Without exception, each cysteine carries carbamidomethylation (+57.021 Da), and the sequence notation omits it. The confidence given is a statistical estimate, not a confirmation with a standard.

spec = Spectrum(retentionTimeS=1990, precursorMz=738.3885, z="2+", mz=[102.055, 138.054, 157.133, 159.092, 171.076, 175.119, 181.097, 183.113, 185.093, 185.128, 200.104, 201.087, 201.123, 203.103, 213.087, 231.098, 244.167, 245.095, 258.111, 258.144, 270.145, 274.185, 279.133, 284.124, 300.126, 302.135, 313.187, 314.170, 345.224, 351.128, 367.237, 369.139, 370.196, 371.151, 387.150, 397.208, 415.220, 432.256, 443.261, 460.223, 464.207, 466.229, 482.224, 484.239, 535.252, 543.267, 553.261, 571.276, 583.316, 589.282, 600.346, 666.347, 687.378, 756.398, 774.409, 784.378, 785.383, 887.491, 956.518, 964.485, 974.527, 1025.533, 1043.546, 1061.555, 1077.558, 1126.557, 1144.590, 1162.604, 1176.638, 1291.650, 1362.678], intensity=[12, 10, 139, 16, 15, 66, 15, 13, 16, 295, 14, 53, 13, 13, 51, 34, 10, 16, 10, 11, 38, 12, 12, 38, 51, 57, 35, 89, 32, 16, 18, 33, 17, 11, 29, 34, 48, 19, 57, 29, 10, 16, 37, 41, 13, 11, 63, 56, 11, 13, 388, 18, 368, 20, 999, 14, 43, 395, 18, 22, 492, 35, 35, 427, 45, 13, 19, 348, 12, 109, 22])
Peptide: LAETSSLSSPASAVR - firm, 99%
Molecular formula: C61H106N18O24; Calculated monoisotopic mass: 1474.7627 Da; Error: -0.2 ppm; Share of listed intensity explained: 86%; From protein: Uncharacterized protein (SMACR_00023, A0A8S8ZL24); Organism: Sordaria macrospora
Explained peaks: y1 at 175.119, y2 at 274.185, y3 at 345.224, y4 at 432.256, y6 at 600.346, y7 at 687.378, y8 at 774.409, y9 at 887.491, y10 at 974.527, y11 at 1061.555, y12 at 1162.604, y13 at 1291.650, y14 at 1362.678, b2 at 185.128, b3 at 314.170, b4 at 415.220, b6 at 589.282, y6-NH3 at 583.316, y8-H2O at 756.398, y10-H2O at 956.518, y11-H2O at 1043.546, y12-H2O at 1144.590, b4-H2O at 397.208, b5-H2O at 484.239, b6-H2O at 571.276, a2 at 157.133, internal SL-H2O at 183.113, internal SP at 185.093, internal AE at 201.087, internal SL at 201.123, internal ET-CO at 203.103, internal ET-H2O at 213.087, internal ET at 231.098, internal SAV at 258.144, internal AET-H2O at 284.124, internal AET at 302.135, imm(E) at 102.055

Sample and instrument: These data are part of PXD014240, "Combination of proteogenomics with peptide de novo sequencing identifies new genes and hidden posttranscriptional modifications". Sampled organism(s): Sordaria macrospora. Conditions of this sample: strain: R19027 (wild type); genotype: wild type; genome: PRJNA391581; material: mycelium; time: 7 days; medium: BMM liquid medium; method: trypsin digestion, pH 8. The digestion used trypsin.